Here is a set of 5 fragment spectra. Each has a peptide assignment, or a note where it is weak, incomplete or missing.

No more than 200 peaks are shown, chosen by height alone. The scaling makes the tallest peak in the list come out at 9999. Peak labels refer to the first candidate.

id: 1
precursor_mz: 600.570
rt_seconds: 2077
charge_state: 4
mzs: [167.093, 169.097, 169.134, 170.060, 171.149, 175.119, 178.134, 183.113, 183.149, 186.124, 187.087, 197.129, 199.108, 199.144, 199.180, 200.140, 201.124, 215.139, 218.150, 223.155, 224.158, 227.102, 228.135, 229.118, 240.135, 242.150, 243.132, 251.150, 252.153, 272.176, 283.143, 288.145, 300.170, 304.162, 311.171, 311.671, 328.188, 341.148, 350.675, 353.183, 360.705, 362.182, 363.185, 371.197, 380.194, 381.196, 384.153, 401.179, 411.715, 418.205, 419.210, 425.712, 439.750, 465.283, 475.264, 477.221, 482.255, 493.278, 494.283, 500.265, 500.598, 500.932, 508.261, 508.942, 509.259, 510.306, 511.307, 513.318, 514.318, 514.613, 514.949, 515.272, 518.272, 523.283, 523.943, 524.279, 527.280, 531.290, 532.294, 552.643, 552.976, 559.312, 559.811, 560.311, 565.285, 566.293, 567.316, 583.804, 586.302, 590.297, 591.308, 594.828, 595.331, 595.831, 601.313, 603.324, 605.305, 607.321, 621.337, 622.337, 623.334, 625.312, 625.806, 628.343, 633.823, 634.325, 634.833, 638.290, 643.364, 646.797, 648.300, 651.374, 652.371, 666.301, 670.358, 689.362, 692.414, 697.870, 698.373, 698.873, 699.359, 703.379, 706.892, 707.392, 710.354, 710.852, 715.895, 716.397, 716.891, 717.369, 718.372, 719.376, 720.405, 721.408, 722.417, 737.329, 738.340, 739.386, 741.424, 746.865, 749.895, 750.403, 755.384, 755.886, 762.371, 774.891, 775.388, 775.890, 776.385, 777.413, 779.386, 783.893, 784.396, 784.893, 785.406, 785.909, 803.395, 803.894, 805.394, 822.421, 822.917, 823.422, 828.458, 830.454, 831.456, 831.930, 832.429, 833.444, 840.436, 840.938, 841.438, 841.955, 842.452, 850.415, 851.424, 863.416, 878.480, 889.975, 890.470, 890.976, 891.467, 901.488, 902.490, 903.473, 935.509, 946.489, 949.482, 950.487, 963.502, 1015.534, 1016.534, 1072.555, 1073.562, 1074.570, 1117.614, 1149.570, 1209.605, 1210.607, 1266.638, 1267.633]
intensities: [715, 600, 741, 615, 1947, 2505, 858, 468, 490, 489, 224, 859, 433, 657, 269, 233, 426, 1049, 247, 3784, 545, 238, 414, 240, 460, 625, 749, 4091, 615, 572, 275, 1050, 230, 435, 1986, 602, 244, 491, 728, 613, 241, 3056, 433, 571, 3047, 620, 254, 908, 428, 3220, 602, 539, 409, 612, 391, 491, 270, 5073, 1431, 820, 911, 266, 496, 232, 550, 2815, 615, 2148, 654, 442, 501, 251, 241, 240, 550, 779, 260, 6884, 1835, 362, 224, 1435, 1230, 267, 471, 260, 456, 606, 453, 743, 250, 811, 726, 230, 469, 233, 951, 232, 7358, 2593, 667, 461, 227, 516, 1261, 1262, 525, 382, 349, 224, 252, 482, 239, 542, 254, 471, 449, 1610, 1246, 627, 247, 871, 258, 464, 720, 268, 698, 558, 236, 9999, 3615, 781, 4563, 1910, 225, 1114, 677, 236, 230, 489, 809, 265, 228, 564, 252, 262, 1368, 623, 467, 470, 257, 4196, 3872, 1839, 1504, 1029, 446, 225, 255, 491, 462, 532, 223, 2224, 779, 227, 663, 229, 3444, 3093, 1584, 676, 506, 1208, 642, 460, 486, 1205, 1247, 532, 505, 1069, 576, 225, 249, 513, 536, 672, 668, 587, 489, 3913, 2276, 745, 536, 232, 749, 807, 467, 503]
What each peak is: 175.119 (y1); 304.162 (y2); 418.205 (y3); 531.290 (y4); 717.369 (y5); 830.454 (y6); 901.488 (y7); 1015.534 (y8); 1072.555 (y9); 1266.638 (y10); 633.823 (y10^2); 697.870 (y11^2); 755.384 (y12^2); 783.893 (y13^2); 840.436 (y14^2); 889.975 (y15^2); 251.150 (b2); 380.194 (b3); 493.278 (b4); 621.337 (b5); 311.171 (b5^2); 720.405 (b6); 360.705 (b6^2); 567.316 (b10^2); 749.895 (b13^2); 500.265 (b13^3); 523.943 (b14^3); 841.955 (b15^2); 401.179 (y3-17); 699.359 (y5-18); 350.675 (y5-17^2); 625.312 (y10-17^2); 689.362 (y11-17^2); 746.865 (y12-17^2); 774.891 (y13-18^2); 775.388 (y13-17^2); 831.930 (y14-17^2); 362.182 (b3-18); 475.264 (b4-18); 603.324 (b5-18); 703.379 (b6-17); 833.444 (b15-17^2); 223.155 (a2); 465.283 (a4); 692.414 (a6); 200.140 (int(QV-28)); 215.139 (int(IE-28)); 228.135 (int(QV)); 242.150 (int(IQ)); 243.132 (int(IE)); 272.176 (int(LW-28)); 300.170 (int(LW)); 224.158 (a2 M+1); 252.153 (b2 M+1); 311.671 (b5^2 M+1); 363.185 (b3-18 M+1); 381.196 (b3 M+1); 419.210 (y3 M+1); 494.283 (b4 M+1); 500.598 (b13^3 M+1); 500.932 (b13^3 M+2); 524.279 (b14^3 M+1); 532.294 (y4 M+1); 622.337 (b5 M+1); 634.325 (y10^2 M+1); 634.833 (y10^2 M+2); 698.373 (y11^2 M+1); 698.873 (y11^2 M+2); 718.372 (y5 M+1); 719.376 (y5 M+2); 721.408 (b6 M+1); 722.417 (b6 M+2); 750.403 (b13^2 M+1); 775.890 (y13-17^2 M+1); 776.385 (y13-17^2 M+2); 784.396 (y13^2 M+1); 784.893 (y13^2 M+2); 831.456 (y6 M+1); 840.938 (y14^2 M+1); 841.438 (y14^2 M+2); 842.452 (b15^2 M+1); 890.470 (y15^2 M+1); 890.976 (y15^2 M+2); 902.490 (y7 M+1); 1016.534 (y8 M+1); 1073.562 (y9 M+1); 1074.570 (y9 M+2); 1267.633 (y10 M+1)
Best match: HIEIQVLGDKH[+57.0215]GNALWLNER
Certainty: 0.75

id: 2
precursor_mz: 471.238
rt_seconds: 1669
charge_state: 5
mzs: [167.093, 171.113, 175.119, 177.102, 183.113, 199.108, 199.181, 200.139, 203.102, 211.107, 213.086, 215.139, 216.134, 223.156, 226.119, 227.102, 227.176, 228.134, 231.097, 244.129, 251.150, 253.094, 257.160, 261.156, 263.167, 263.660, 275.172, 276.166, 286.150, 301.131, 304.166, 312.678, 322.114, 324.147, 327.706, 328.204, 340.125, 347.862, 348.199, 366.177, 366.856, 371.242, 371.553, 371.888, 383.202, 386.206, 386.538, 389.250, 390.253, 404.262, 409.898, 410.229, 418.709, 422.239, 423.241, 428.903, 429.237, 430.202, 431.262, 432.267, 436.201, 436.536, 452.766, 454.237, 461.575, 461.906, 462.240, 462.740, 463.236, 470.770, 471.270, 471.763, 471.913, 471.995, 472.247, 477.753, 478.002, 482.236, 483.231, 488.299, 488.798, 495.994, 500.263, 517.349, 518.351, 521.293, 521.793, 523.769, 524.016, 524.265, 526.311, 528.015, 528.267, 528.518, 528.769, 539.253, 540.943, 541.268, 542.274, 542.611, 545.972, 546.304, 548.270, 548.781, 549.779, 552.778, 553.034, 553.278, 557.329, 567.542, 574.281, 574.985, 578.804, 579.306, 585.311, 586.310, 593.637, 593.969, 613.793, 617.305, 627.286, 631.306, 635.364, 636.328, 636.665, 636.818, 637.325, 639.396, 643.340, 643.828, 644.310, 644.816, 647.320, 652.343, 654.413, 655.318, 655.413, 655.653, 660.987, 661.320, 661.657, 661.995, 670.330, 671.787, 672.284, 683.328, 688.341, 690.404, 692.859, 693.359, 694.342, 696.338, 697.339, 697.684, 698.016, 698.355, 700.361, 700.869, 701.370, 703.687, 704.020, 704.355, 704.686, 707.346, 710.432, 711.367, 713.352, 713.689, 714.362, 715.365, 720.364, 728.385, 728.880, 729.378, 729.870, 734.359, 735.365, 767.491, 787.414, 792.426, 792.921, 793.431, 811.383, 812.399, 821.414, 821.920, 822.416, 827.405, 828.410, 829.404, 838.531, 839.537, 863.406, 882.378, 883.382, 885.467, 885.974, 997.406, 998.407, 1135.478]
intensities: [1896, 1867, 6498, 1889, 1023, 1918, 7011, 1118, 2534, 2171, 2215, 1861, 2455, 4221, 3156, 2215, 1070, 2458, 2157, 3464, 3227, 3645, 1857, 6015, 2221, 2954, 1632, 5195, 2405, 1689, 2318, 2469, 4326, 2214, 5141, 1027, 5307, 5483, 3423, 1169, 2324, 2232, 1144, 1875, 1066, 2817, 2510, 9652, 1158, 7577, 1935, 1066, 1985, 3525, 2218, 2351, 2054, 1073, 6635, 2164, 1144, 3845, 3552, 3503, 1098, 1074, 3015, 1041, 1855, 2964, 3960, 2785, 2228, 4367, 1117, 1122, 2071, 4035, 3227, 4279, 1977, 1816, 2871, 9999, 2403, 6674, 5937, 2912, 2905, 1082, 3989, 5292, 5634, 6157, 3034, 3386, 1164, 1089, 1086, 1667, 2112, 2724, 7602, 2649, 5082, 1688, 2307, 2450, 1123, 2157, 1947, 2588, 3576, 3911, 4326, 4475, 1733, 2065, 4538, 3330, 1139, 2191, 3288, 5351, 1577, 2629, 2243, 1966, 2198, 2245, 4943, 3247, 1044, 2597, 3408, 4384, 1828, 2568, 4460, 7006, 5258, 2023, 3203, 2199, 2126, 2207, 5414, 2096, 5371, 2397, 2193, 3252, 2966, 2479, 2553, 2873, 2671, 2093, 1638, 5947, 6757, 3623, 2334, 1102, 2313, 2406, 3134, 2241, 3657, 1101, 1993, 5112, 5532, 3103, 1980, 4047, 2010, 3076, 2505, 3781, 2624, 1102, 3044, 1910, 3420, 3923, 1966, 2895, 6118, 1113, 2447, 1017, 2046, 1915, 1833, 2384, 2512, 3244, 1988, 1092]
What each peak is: 175.119 (y1); 276.166 (y2); 389.250 (y3); 526.311 (y4); 263.660 (y4^2); 639.396 (y5); 710.432 (y6); 452.766 (y7^2); 521.293 (y8^2); 347.862 (y8^3); 578.804 (y9^2); 386.206 (y9^3); 636.328 (y10^2); 692.859 (y11^2); 462.240 (y11^3); 728.385 (y12^2); 821.414 (y13^2); 593.637 (y14^3); 660.987 (y16^3); 216.134 (b2); 574.281 (b6); 541.268 (b10^2); 655.318 (b17^3); 371.242 (y3-18); 812.399 (y13-18^2); 199.108 (b2-17); 226.119 (int(SGV-18)); 244.129 (int(SGV)); 322.114 (int(SDH-18)); 340.125 (int(SDH)); 348.199 (y8^3 M+1); 386.538 (y9^3 M+1); 390.253 (y3 M+1); 521.793 (y8^2 M+1); 579.306 (y9^2 M+1); 593.969 (y14^3 M+1); 655.653 (b17^3 M+1); 661.320 (y16^3 M+1); 661.657 (y16^3 M+2); 661.995 (y16^3 M+3); 693.359 (y11^2 M+1); 728.880 (y12^2 M+1); 729.378 (y12^2 M+2); 821.920 (y13^2 M+1); 822.416 (y13^2 M+2)
Best match: KSGVSDHWALDDHH[+57.0215]ALHLTR
Certainty: 0.60
Alternative assignments: KSGVSDHWALDDH[+57.0215]HALHLTR (prob. 0.25)
Protein: Methylcrotonoyl-CoA carboxylase beta chain, mitochondrial (MCCC2, Q9HCC0)

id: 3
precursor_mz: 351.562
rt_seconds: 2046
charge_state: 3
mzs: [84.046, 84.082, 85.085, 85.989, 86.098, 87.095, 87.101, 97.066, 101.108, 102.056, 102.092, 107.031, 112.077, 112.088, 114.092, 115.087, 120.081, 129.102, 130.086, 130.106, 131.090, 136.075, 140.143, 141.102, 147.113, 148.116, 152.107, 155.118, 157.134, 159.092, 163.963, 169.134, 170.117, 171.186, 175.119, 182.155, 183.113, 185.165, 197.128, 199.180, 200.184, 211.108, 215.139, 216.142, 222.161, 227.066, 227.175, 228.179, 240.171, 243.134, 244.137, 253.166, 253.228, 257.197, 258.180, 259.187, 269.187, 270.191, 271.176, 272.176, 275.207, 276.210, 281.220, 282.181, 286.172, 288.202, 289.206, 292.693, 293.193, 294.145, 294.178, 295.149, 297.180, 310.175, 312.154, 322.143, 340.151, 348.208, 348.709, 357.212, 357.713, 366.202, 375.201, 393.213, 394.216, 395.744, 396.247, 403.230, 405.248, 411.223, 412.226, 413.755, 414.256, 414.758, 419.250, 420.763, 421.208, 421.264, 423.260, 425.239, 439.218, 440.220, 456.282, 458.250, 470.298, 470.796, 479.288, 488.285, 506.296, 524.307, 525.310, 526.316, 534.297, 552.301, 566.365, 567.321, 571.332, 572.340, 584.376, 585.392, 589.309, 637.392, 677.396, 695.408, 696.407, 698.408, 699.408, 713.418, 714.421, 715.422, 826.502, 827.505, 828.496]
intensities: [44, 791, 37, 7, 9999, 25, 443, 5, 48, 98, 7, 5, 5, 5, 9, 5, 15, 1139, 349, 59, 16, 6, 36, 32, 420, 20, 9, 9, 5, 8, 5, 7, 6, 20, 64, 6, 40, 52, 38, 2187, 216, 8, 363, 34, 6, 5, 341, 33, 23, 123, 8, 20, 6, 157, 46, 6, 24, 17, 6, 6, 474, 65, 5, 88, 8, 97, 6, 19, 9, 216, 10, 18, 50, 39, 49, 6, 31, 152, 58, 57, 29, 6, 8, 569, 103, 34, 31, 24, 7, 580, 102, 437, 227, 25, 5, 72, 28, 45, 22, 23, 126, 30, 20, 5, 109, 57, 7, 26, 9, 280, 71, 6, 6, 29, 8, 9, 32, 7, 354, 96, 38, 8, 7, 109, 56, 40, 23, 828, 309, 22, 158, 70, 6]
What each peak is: 147.113 (y1); 275.207 (y2); 584.376 (y5); 292.693 (y5^2); 713.418 (y6); 357.212 (y6^2); 826.502 (y7); 413.755 (y7^2); 470.298 (y8^2); 227.175 (b2); 129.102 (y1-18); 130.086 (y1-17); 257.197 (y2-18); 258.180 (y2-17); 566.365 (y5-18); 695.408 (y6-18); 348.208 (y6-18^2); 199.180 (a2); 183.113 (int(D[-18.0106]L-28)); 211.108 (int(D[-18.0106]L)); 215.139 (int(LE-28)); 227.066 (int(ED[-18.0106])); 243.134 (int(LE)); 310.175 (int(D[-18.0106]LV)); 340.151 (int(LED[-18.0106])); 439.218 (int(ED[-18.0106]LV)); 84.082 (imm. K-17); 86.098 (imm. L/I); 101.108 (imm. K); 102.056 (imm. E); 85.085 (imm. K-17 M+1); 87.101 (imm. L/I M+1); 130.106 (y1-18 M+1); 131.090 (y1-17 M+1); 148.116 (y1 M+1); 200.184 (a2 M+1); 216.142 (int(LE-28) M+1); 228.179 (b2 M+1); 244.137 (int(LE) M+1); 276.210 (y2 M+1); 293.193 (y5^2 M+1); 348.709 (y6-18^2 M+1); 357.713 (y6^2 M+1); 414.256 (y7^2 M+1); 414.758 (y7^2 M+2); 440.220 (int(ED[-18.0106]LV) M+1); 470.796 (y8^2 M+1); 696.407 (y6-18 M+1); 714.421 (y6 M+1); 715.422 (y6 M+2); 827.505 (y7 M+1)
Best match: LLLED[-18.0106]LVKK
Certainty: 0.85
Mods: dehydration on D5 | Share of listed intensity explained: 86% | Protein: Acetyl-CoA carboxylase 1 (ACACA, Q13085)

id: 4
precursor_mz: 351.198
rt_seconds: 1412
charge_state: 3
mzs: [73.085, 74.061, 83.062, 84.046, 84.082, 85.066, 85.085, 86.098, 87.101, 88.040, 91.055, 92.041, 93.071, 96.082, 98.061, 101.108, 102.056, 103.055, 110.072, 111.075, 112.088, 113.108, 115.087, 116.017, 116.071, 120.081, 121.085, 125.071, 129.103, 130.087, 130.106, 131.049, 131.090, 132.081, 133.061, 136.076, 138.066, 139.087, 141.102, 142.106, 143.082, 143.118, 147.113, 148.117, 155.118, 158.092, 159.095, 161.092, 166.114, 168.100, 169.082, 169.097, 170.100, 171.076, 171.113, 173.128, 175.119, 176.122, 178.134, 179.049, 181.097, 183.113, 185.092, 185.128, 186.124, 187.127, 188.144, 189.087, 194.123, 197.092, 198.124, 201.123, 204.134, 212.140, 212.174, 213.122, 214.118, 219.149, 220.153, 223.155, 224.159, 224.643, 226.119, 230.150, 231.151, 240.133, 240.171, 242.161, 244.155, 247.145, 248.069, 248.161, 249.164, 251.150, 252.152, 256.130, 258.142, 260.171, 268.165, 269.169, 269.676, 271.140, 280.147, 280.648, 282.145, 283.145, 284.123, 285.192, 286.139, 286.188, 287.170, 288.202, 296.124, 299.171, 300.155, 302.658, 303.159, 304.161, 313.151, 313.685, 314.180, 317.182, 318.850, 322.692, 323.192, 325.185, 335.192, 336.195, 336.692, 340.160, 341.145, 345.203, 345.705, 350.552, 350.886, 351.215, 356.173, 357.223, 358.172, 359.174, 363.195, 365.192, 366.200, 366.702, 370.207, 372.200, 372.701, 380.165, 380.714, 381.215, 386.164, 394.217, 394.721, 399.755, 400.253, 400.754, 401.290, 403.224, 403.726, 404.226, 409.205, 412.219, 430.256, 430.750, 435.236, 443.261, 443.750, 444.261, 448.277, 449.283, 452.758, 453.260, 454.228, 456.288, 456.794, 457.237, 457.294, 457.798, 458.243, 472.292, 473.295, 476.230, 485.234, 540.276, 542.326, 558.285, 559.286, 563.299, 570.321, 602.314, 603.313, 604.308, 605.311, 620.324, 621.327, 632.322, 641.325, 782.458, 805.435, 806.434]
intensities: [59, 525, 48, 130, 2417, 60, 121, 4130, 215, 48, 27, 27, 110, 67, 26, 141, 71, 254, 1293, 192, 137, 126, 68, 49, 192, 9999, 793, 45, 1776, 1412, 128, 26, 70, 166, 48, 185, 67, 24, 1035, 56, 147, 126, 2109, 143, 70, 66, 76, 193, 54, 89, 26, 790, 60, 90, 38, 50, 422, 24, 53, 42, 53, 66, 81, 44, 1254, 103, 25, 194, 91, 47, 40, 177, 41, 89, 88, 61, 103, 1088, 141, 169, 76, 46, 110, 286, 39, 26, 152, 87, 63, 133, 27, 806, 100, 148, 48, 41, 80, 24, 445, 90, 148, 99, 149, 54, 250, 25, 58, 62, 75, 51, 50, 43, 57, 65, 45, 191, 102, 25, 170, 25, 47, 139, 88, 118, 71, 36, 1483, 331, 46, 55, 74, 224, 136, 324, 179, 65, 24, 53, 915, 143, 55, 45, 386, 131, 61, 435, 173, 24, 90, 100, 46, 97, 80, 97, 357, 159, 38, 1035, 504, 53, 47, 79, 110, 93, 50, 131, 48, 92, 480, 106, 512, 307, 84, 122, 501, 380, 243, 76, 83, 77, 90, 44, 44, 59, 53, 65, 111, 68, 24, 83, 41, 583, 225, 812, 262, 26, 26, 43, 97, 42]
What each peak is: 147.113 (y1); 74.061 (y1^2); 248.161 (y2); 335.192 (y3); 168.100 (y3^2); 448.277 (y4); 224.643 (y4^2); 563.299 (y5); 620.324 (y6); 805.435 (y7); 403.224 (y7^2); 452.758 (y8^2); 247.145 (b2); 604.308 (b5); 302.658 (b5^2); 129.103 (y1-18); 130.087 (y1-17); 230.150 (y2-18); 116.071 (y2-17^2); 317.182 (y3-18); 159.095 (y3-18^2); 602.314 (y6-18); 394.217 (y7-18^2); 443.750 (y8-18^2); 219.149 (a2); 161.092 (int(ST-28)); 171.076 (int(ST-18)); 173.128 (int(IS-28)); 183.113 (int(IS-18)); 189.087 (int(ST)); 201.123 (int(IS)); 285.192 (int(VK[+57.0215])); 286.139 (int(GDI)); 358.172 (int(K[+57.0215]GD)); 457.237 (int(VK[+57.0215]GD)); 84.082 (imm. K-17); 86.098 (imm. L/I); 88.040 (imm. D); 101.108 (imm. K); 120.081 (imm. F); 85.085 (imm. K-17 M+1); 87.101 (imm. L/I M+1); 121.085 (imm. F M+1); 130.106 (y1-18 M+1); 131.090 (y1-17 M+1); 148.117 (y1 M+1); 220.153 (a2 M+1); 231.151 (y2-18 M+1); 249.164 (y2 M+1); 303.159 (b5^2 M+1); 336.195 (y3 M+1); 359.174 (int(K[+57.0215]GD) M+1); 394.721 (y7-18^2 M+1); 403.726 (y7^2 M+1); 404.226 (y7^2 M+2); 449.283 (y4 M+1); 453.260 (y8^2 M+1); 458.243 (int(VK[+57.0215]GD) M+1); 603.313 (y6-18 M+1); 605.311 (b5 M+1); 621.327 (y6 M+1); 806.434 (y7 M+1)
Best match: FVK[+57.0215]GDISTK
Certainty: 0.65
Alternative assignments: FVKGD[+57.0215]ISTK (prob. 0.10)

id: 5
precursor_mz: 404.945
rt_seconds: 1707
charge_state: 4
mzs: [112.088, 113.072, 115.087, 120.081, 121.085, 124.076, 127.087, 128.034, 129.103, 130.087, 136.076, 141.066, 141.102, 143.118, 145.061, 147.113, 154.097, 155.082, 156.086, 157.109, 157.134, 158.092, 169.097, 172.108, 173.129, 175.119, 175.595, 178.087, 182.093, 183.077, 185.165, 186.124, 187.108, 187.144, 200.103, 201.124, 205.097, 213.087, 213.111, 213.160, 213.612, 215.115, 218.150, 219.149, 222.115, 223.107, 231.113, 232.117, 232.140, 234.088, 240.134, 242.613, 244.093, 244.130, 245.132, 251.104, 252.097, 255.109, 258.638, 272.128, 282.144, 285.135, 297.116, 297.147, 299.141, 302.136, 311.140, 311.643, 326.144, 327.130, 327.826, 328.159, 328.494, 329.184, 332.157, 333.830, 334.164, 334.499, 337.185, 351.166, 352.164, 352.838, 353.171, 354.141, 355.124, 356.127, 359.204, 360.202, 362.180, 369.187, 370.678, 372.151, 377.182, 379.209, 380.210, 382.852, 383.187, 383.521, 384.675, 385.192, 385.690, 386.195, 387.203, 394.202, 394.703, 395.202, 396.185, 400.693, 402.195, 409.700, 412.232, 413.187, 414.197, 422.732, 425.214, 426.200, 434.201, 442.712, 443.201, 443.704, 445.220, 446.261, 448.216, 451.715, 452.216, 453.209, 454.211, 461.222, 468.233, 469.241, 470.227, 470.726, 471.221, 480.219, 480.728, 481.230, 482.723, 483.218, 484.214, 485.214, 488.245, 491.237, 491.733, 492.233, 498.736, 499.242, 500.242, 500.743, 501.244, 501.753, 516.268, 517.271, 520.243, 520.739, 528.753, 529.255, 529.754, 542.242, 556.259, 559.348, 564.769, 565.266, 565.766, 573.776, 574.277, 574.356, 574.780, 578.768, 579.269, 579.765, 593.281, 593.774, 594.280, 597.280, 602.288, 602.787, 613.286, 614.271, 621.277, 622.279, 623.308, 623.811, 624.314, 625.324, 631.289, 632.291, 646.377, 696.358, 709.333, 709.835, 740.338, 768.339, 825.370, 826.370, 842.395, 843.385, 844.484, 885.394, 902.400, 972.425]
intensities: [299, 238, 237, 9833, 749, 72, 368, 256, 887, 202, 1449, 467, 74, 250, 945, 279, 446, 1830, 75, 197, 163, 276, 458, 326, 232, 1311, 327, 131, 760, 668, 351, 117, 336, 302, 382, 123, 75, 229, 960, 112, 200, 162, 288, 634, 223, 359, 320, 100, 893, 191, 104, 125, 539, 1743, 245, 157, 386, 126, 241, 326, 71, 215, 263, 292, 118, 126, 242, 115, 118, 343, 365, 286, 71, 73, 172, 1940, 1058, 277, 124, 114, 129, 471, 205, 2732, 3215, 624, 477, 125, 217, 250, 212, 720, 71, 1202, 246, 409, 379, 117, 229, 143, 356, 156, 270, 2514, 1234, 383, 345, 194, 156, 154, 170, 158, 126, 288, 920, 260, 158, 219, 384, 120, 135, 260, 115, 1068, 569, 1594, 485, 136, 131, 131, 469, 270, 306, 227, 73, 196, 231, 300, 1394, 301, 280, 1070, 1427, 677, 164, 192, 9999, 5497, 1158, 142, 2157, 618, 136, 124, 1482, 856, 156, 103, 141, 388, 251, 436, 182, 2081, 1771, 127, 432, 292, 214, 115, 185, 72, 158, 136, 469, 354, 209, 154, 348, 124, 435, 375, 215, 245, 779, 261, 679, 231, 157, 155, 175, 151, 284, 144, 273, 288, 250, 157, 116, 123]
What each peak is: 175.119 (y1); 232.140 (y2); 379.209 (y3); 516.268 (y4); 258.638 (y4^2); 631.289 (y5); 394.202 (y6^2); 451.715 (y7^2); 500.242 (y8^2); 333.830 (y8^3); 573.776 (y9^2); 382.852 (y9^3); 623.308 (y10^2); 709.333 (y11^2); 200.103 (b2); 372.151 (b3); 471.221 (b4); 157.109 (y1-18); 158.092 (y1-17); 215.115 (y2-17); 362.180 (y3-17); 499.242 (y4-17); 613.286 (y5-18); 614.271 (y5-17); 385.192 (y6-18^2); 385.690 (y6-17^2); 885.394 (y7-17); 442.712 (y7-18^2); 443.201 (y7-17^2); 491.237 (y8-18^2); 491.733 (y8-17^2); 564.769 (y9-18^2); 565.266 (y9-17^2); 182.093 (b2-18); 183.077 (b2-17); 354.141 (b3-18); 355.124 (b3-17); 453.209 (b4-18); 542.242 (b9-18^2); 172.108 (a2); 205.097 (int(FG)); 213.087 (int(PD)); 244.093 (int(AD[+57.0215])); 285.135 (int(HF)); 369.187 (int(PDR)); 484.214 (int(PDRD)); 556.259 (int(RDHF)); 621.277 (int(PDRDH)); 768.339 (int(PDRDHF)); 112.088 (imm. R-17); 120.081 (imm. F); 121.085 (imm. F M+1); 334.164 (y8^3 M+1); 334.499 (y8^3 M+2); 356.127 (b3-17 M+1); 380.210 (y3 M+1); 383.187 (y9^3 M+1); 383.521 (y9^3 M+2); 386.195 (y6-17^2 M+1); 394.703 (y6^2 M+1); 395.202 (y6^2 M+2); 443.704 (y7-17^2 M+1); 452.216 (y7^2 M+1); 454.211 (b4-18 M+1); 485.214 (int(PDRD) M+1); 492.233 (y8-17^2 M+1); 500.743 (y8^2 M+1); 501.244 (y8^2 M+2); 517.271 (y4 M+1); 565.766 (y9-17^2 M+1); 574.277 (y9^2 M+1); 574.780 (y9^2 M+2); 622.279 (int(PDRDH) M+1); 623.811 (y10^2 M+1); 624.314 (y10^2 M+2); 632.291 (y5 M+1); 709.835 (y11^2 M+1)
Best match: QAD[+57.0215]VFPDRDHFGR
Certainty: 0.90
Mods: carbamidomethylation on D3 | Share of listed intensity explained: 67% | Protein: Methylcrotonoyl-CoA carboxylase beta chain, mitochondrial (MCCC2, Q9HCC0)

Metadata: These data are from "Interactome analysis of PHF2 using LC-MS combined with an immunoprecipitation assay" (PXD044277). The analysed material came from Homo sapiens. HepG2 cells transfected with Flag/SBP-PHF2; anti-Flag or streptavidin affinity pull-down; SDS-PAGE, in-gel reduction, alkylation and trypsin digestion; nanoLC (Easy nLC-1000) Q Exactive, data-dependent top-20 MS/MS, 70 min gradient. Conditions of this sample: strain: HepG2; material: cells; genotype: overexpression of Flag/SBP-tagged PHF2; extract: streptavidin affinity pull-down; treatment: bait: Flag/SBP-PHF2. Cleaved with trypsin. Instrument used: Q Exactive. Fragmentation used: HCD.